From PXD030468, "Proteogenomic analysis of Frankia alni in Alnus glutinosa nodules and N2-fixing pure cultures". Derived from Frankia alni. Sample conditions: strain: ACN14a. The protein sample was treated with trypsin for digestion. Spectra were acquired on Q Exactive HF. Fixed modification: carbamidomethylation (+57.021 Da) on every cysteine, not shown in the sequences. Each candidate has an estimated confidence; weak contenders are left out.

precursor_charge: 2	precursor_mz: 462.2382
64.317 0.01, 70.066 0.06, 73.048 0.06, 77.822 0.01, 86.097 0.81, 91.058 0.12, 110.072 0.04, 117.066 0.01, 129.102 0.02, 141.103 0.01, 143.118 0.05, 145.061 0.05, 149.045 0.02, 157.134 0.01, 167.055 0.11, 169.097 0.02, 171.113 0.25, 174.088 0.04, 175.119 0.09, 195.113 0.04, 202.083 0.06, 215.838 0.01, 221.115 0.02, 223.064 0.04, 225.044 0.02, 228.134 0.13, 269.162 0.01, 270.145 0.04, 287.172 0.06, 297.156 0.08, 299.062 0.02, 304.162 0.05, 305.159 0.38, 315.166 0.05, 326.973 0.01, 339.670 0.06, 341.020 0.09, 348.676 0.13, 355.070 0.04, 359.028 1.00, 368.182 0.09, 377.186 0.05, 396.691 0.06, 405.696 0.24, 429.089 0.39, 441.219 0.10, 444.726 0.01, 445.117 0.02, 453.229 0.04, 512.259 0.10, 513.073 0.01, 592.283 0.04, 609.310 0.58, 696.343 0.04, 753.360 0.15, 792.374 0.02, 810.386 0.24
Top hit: LGGSPAHER
Conf.: secure
Calculated mass: 922.4621 Da
Intensity explained: 66%
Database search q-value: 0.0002
From protein: Large ribosomal subunit protein bL17 (rplQ, Q0RRP2)
Precursor neutral mass: 922.462 Da
Order not fixed by the main ion series: none
Fragment assignments: 86.097: Imm-L/I, 609.310: y5, 305.159: y5^2, 171.113: b2, 810.386: y8, 405.696: y8^2, 753.360: y7, 348.676: y6^2, 228.134: b3, 512.259: y4, 441.219: y3, 175.119: y1, 368.182: y7-H2O^2, 297.156: b4-H2O, 70.066: Imm-P, 339.670: y6-H2O^2, 396.691: y8-H2O^2, 202.083: internal-GGS, 287.172: a4, 145.061: internal-GS, 143.118: a2, 377.186: y7^2, 315.166: b4, 304.162: y2, 696.343: y6, 453.229: precursor-H2O^2, 110.072: Imm-H, 592.283: y5-NH3, 792.374: y8-H2O, 169.097: internal-PA, 117.066: internal-GS-CO, 141.103: internal-PA-CO